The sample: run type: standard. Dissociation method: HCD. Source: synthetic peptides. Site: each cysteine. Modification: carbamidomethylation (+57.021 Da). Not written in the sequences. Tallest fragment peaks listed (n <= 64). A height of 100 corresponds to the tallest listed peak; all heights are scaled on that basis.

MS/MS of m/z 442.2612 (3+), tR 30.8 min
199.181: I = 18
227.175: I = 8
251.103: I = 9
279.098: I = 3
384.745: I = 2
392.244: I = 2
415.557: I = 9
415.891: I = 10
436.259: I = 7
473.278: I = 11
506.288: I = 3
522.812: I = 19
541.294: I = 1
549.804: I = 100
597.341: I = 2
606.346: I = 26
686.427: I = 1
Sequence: LLSNEIRNIPR (highly likely)
Modifications: none
Chemical formula: C57H101N19O17
Mass error: -0.4 ppm
Matched intensity: 73%
Backbone bonds with an ion: 4 of 10
Measured neutral mass: 1323.762 Da
Order not fixed by the main ion series: N4-E5, I6-R11
Peak assignments:
199.181	a2
227.175	b2
384.745	y6++
436.259	precursor-H2O+++
506.288	y8++
541.294	y9-NH3++
549.804	y9++
597.341	y10-H2O++
606.346	y10++